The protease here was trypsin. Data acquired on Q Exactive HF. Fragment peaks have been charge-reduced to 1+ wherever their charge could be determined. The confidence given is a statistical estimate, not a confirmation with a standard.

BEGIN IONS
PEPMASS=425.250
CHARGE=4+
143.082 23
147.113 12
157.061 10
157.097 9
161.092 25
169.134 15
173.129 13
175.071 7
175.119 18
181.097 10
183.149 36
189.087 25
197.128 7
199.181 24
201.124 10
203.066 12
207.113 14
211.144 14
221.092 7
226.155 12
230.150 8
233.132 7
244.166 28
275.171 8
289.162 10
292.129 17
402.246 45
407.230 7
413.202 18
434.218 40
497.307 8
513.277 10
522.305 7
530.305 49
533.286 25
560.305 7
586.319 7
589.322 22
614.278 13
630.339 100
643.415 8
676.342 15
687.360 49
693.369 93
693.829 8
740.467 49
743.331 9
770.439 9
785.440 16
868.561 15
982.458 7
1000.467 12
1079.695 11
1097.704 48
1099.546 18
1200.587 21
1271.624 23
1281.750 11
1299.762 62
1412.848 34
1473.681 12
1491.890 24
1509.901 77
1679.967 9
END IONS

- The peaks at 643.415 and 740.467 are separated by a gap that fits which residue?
  Gap 97.052: proline (P), residue mass 97.053.

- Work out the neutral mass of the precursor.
  1696.971 Da, where the mass equals 4 times (m/z − 1.00728).

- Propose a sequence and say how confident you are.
  STPLSDTKKPSALKPK (prob. 99%)

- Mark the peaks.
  [(147.113, "y1"), (161.092, "a2"), (189.087, "b2"), (226.155, "y2-H2O"), (244.166, "y2"), (413.202, "internal PLSD"), (497.307, "internal PSALK"), (643.415, "y6"), (740.467, "y7"), (868.561, "y8"), (1079.695, "y10-H2O"), (1097.704, "y10"), (1281.750, "y12-H2O"), (1299.762, "y12"), (1412.848, "y13"), (1491.890, "y14-H2O"), (1509.901, "y14")]